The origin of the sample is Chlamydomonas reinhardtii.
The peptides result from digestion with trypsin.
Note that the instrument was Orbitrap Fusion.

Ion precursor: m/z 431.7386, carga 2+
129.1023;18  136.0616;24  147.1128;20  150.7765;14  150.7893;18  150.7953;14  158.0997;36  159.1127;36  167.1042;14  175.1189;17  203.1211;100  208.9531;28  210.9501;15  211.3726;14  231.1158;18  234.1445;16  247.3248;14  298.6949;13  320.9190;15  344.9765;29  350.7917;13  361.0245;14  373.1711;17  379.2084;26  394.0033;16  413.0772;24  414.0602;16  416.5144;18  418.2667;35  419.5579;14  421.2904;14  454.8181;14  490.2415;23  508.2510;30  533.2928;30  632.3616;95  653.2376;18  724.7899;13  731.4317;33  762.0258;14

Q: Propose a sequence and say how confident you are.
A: MVVDSALK (high)

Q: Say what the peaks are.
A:
y1-H2O 129.1023
y1 147.1128
a2 203.1211
b2 231.1158
internal VDSA 373.1711
y4 418.2667
y5 533.2928
y6 632.3616
y7 731.4317

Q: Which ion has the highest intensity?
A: That peak, m/z 203.1211, is a2: the first 2 residues (MV), charge 1+, minus CO.